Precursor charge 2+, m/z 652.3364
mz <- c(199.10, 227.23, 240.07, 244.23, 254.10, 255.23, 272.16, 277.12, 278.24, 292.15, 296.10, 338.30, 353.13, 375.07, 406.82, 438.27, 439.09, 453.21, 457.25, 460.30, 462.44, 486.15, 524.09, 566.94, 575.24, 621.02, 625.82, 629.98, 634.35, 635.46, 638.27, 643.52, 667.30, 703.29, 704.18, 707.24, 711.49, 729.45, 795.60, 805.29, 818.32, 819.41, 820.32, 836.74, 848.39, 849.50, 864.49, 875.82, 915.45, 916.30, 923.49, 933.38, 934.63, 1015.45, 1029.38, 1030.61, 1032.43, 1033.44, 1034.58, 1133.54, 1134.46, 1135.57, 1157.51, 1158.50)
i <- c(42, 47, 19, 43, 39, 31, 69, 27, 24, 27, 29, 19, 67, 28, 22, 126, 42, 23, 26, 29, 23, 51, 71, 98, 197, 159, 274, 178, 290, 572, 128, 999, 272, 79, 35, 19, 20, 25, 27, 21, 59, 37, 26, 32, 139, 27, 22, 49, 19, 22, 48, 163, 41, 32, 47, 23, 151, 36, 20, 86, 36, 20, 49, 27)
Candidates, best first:
* [Carbamidomethyl]-ITVDDKHYQK - 80%
Neutral mass: 1302.658 Da
Peak annotations: 244.23 = a2, 254.10 = b2-H2O, 272.16 = b2, 353.13 = b3-H2O, 438.27 = y3, 439.09 = y3 isotope, 486.15 = b4, 575.24 = y4, 643.52 = precursor-H2O++, 703.29 = y5, 704.18 = y5 isotope, 729.45 = b6, 818.32 = y6, 819.41 = y6 isotope, 848.39 = b7-H2O, 915.45 = y7-H2O, 916.30 = y7-NH3, 933.38 = y7, 1015.45 = y8-NH3, 1029.38 = b8, 1032.43 = y8, 1033.44 = y8 isotope, 1133.54 = y9, 1134.46 = y9 isotope, 1157.51 = b9, 1158.50 = b9 isotope

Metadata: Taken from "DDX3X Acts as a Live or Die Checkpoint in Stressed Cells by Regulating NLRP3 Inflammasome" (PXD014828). Source species: Mus musculus. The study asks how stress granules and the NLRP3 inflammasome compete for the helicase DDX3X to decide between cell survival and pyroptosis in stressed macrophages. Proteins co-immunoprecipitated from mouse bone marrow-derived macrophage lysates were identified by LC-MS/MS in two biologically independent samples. Recorded for this sample: material: bone marrow-derived macrophages; extract: antibody immunoprecipitate, in-gel trypsin/LysC digest. Digestion enzyme: trypsin. Which instrument? Q Exactive. Fragment masses are of low resolution, good to about 0.5 m/z.